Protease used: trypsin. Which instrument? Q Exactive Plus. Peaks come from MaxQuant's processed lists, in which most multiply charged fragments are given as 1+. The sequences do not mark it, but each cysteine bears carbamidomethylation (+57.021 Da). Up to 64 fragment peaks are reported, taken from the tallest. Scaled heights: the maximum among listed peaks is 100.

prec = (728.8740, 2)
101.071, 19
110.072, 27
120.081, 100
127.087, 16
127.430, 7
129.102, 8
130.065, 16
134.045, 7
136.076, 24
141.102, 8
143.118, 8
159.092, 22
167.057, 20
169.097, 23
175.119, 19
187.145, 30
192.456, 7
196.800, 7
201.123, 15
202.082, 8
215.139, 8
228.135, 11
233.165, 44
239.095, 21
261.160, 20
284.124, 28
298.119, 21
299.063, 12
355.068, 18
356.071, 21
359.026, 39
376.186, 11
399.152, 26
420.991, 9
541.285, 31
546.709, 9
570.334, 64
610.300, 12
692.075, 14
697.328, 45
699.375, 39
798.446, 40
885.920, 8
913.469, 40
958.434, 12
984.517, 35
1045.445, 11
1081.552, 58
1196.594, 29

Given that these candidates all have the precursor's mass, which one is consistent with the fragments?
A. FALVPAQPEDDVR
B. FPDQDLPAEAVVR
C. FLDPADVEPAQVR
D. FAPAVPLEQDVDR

It is C, FLDPADVEPAQVR.

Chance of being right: 99%
Fragment matches:
- F immonium, 120.08
- y5, 570.33
- y10, 1081.55
- a2, 233.17
- y7, 798.45
- y8, 913.47
- y6, 699.38
- y9, 984.52
- y10²⁺, 541.29
- y11, 1196.59
- int(DPA), 284.12
- int(DPAD), 399.15
- int(PA), 169.10
- b2, 261.16
- y1, 175.12
- Q immonium, 101.07
- int(QV), 228.14
- b3, 376.19
- int(PA-CO), 141.10